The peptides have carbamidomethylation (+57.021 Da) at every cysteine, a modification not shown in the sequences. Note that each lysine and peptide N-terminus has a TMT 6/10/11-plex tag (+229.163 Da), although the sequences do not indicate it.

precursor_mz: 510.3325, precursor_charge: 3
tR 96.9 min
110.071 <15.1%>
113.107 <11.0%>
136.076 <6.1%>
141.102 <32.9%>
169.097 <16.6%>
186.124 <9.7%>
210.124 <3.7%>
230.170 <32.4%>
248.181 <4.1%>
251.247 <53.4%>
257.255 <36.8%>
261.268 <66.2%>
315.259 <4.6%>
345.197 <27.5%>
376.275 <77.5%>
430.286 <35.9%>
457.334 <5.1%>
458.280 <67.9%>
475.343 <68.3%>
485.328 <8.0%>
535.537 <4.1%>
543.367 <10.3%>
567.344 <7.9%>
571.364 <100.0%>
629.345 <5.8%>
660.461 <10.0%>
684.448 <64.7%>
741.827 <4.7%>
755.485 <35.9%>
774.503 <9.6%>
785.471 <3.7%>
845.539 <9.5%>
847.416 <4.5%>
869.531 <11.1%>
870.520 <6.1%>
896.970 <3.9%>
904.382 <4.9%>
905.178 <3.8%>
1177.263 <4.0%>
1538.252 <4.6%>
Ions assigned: y1 = 376.275, y4 = 774.503, y5 = 845.539, b1 = 345.197, b2 = 458.280, b3 = 571.364, b4 = 684.448, b5 = 755.485, a2 = 430.286, a3 = 543.367, intact tag = 230.170
Top hit: DLIIAERLK
Match probability: 0.99
Alternative assignments: none in contention
PTMs: only the fixed ones
Calculated mass: 1527.9754 Da
Mass error: +0.2 ppm
Explained intensity: 53%
Backbone bonds with an ion: 6 of 8
Protein match: DDE-1 domain-containing protein (MGAL_10B007092, A0A8B6EM43)
Taxon: Mytilus galloprovincialis
Stretches of unproven order: E6-L8

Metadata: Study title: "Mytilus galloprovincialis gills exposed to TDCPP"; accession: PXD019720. Sample from Mytilus galloprovincialis. Experimental condition: run type: fraction series; material: gills; mixed conditions: control, solvent control (acetone) and TDCPP 10 µg/L at 7 and 28 days; extract: high pH reversed-phase peptide fraction; fraction: fraction 6. Proteins were cut into peptides with trypsin. The measurements were made on LTQ Orbitrap Elite.